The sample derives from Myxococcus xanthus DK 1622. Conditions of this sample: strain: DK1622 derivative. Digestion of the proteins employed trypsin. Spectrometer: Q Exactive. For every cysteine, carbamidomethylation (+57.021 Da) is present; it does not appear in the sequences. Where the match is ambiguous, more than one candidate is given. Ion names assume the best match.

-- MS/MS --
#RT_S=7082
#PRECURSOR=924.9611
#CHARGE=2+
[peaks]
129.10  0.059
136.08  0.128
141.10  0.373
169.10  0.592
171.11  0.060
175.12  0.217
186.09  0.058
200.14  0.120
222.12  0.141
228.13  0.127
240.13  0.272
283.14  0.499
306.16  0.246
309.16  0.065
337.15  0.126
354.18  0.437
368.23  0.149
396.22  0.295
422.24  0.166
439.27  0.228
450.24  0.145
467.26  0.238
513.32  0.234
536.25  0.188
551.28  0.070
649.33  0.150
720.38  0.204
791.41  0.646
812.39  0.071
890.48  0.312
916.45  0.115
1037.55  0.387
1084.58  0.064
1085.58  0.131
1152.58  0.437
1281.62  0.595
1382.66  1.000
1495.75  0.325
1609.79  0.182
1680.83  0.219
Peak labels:
175.12 y1
306.16 y2
536.25 y4
649.33 y5
720.38 y6
791.41 y7
890.48 y8
1037.55 y9
1152.58 y10
1281.62 y11
1382.66 y12
1495.75 y13
1609.79 y14
1680.83 y15
169.10 b2
240.13 b3
354.18 b4
467.26 b5
812.39 b8
222.12 b3-H2O
337.15 b4-NH3
450.24 b5-NH3
551.28 b6-NH3
141.10 a2
439.27 a5
916.45 precursor-NH3^2
171.11 internal-VA
186.09 internal-AN
200.14 internal-NL-CO
228.13 internal-NL
283.14 internal-PAN
396.22 internal-PANL
Possible identities:
  APANLTEDFVAALTEMR (prob. 0.99)
Elemental formula: C80H129N21O27S
Explained intensity: 90%
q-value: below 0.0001
Source protein: Uncharacterized protein (MXAN_3517, Q1D6L2)
Position in protein: 45-61
Precursor neutral mass: 1847.908 Da